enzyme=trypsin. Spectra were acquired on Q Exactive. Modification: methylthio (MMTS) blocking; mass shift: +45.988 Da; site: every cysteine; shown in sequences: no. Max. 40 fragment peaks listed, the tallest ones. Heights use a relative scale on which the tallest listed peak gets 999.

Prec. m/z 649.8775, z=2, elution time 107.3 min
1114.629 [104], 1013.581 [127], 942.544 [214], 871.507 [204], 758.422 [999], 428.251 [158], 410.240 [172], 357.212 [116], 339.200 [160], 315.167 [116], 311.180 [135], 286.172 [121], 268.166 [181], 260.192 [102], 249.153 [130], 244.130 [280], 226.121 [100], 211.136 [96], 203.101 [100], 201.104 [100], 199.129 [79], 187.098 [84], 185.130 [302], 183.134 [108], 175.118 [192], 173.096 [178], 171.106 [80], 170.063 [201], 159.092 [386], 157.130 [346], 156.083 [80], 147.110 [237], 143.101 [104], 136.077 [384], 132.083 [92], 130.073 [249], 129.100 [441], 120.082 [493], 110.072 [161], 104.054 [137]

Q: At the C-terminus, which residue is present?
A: Arginine, written R.

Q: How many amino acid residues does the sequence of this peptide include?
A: Residues: 12.

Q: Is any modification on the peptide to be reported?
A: Modifications to report: none.

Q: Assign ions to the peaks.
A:
104.054 → Imm-M
175.118 → y(1)
185.130 → b(2)
226.121 → int TAA-H2O
244.130 → int TAA
268.166 → b(3)-H2O
339.200 → b(4)-H2O
357.212 → b(4)
410.240 → b(5)-H2O
428.251 → b(5)
758.422 → y(6)
871.507 → y(7)
942.544 → y(8)
1013.581 → y(9)
1114.629 → y(10)

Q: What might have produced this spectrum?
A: ALTAAIPLEMIR - 99%